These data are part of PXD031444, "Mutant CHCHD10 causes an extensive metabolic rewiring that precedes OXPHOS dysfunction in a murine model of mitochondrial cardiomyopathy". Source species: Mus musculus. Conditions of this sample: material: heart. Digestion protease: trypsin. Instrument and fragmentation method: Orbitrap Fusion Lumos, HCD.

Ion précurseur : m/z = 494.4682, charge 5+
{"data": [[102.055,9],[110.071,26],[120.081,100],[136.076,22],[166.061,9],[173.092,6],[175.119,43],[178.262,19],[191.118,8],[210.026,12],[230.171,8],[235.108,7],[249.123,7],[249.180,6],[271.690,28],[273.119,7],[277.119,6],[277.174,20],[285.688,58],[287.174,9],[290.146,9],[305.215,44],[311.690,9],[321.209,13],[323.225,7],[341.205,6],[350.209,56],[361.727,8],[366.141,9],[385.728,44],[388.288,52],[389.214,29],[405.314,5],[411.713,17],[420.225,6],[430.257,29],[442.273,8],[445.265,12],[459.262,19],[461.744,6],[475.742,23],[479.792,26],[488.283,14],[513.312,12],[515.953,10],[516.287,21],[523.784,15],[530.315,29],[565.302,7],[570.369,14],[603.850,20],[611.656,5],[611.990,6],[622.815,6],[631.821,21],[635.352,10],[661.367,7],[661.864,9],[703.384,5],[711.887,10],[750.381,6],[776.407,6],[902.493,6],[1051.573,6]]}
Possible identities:
#1 K[TMTpro]HEAFETDFTVHK[TMTpro]DR - probable, 90%
#2 [TMTpro]-KHEAFETDFTVHK[TMTpro]DR - outside chance, 5%
The fragments leave the site open.
Modifications: a TMTpro tag on K1 and a TMTpro tag on K13; Molecular formula: C98[13C]14H172N26[15N]4O32; Matched intensity: 62%; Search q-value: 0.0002; Protein: Spectrin alpha chain, non-erythrocytic 1 (Sptan1, P16546); Location: 1911-1925; Protein's organism: Mus musculus; Residues whose order the peaks leave open: K1-H2
Ions assigned, taking the likeliest candidate:
  102.055 Imm-E
  110.071 Imm-H
  120.081 Imm-F
  175.119 y1
  249.123 FT internal
  273.119 y2-17
  277.119 FE internal
  277.174 b2-17^2+
  285.688 b2^2+
  287.174 y4^3+
  290.146 y2
  305.215 cleaved tag
  341.205 b3-18^2+
  350.209 b3^2+
  361.727 y3^2+
  385.728 b4^2+
  405.314 a1
  430.257 y4^2+
  459.262 b5^2+
  479.792 y5^2+
  523.784 b6^2+
  530.315 y6^2+
  565.302 b7-18^2+
  570.369 b2
  603.850 y7^2+
  622.815 b8-18^2+
  631.821 b8^2+
  661.367 y8^2+
  661.864 y8^2+ 13C
  711.887 y9^2+
  776.407 y10^2+